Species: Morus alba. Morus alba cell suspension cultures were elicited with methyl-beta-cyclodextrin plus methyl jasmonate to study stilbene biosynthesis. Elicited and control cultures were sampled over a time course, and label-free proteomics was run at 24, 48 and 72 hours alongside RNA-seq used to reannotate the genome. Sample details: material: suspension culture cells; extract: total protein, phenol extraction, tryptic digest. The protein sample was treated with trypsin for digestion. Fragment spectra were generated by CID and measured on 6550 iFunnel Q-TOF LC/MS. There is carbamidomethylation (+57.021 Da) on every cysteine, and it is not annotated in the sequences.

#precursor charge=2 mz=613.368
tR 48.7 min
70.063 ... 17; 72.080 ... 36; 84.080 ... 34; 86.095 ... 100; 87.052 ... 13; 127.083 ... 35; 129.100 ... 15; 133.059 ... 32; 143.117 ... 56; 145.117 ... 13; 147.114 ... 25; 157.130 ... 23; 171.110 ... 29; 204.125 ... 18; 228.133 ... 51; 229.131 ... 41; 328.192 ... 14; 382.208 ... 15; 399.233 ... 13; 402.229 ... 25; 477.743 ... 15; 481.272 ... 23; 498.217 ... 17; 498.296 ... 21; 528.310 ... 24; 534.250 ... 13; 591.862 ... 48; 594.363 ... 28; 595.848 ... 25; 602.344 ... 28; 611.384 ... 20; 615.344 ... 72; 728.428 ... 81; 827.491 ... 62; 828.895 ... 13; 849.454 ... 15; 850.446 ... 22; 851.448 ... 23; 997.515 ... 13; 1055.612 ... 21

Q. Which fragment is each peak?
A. y1 +K 147.114 | y6 615.344 | y7 +L 728.428 | y8 +V 827.491 | y10 +GK[Carbamyl] 1055.612 | y10^2+ 528.310 | b2 +AV 171.110 | b3 +G 228.133 | b4 +K[Carbamyl] 399.233 | b5 +V 498.296 | b6 +L 611.384 | b4-NH3 382.208 | b5-NH3 481.272 | b6-NH3 594.363 | a2 143.117 | immonium P 70.063 | immonium V 72.080 | immonium K-NH3 84.080 | immonium L/I 86.095

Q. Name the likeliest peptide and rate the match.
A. AVGK[Carbamyl]VLPSLNGK - fairly high, 90%

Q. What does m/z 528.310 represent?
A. The m/z 528.310 peak is y10^2+, meaning the last 10 residues (GKVLPSLNGK), charge 2+.